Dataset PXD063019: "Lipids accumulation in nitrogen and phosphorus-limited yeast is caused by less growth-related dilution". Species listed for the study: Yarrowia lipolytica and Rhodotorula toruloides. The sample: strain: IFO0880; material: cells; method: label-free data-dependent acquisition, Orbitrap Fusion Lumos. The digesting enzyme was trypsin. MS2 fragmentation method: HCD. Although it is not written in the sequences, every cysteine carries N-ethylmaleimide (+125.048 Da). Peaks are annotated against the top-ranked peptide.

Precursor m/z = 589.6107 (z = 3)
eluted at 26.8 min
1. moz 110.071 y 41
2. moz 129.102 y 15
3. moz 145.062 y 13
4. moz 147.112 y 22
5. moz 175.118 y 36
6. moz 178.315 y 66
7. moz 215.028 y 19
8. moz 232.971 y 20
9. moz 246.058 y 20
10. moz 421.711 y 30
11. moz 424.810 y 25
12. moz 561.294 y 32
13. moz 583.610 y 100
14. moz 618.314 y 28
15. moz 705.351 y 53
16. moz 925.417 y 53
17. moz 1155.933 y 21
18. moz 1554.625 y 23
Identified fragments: {"y1 +R": 175.118, "y5": 561.294, "y6 +G": 618.314, "y7 +S": 705.351, "y8^2 +H": 421.711, "b8": 925.417, "precursor-H2O^3": 583.610, "internal-GS": 145.062, "immonium H": 110.071}
Top candidate: YREGSFGQHSGLESGR - 0.90
Modified residues: none; Chemical formula: C74H111N25O26; Precursor mass error: -1.7 ppm; Backbone bonds with an ion: 5 of 15; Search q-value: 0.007; Precursor neutral mass: 1765.810 Da; Order taken from the database: Y1-Q8, L12-G15